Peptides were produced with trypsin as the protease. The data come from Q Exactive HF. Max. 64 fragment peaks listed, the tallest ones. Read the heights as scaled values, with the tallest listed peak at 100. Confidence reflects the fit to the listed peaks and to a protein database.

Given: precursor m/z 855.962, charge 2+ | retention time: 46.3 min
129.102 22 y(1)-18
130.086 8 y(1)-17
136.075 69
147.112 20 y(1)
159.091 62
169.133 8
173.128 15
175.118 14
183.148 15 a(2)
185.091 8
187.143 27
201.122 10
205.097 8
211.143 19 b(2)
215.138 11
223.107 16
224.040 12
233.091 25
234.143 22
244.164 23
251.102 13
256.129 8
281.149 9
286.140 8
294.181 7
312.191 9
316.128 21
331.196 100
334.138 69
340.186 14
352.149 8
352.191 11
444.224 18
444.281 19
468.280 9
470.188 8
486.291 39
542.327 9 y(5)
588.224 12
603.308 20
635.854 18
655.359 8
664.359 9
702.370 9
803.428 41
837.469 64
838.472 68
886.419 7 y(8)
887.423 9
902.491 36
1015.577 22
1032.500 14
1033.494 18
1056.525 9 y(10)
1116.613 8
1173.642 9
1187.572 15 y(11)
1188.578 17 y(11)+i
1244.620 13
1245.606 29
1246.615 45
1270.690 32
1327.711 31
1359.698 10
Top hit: LPLTVMAVDDNPANLK (probable, 85%)
Modified residues: none
Molecular formula: C75H127N19O24S
Calculated mass: 1709.9022 Da
Matched intensity: 10%
Bond coverage: 6 of 15
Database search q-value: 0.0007
Residues the ladder does not order: L1-P2, L3-V5, A7-V8, D9-N11, P12-L15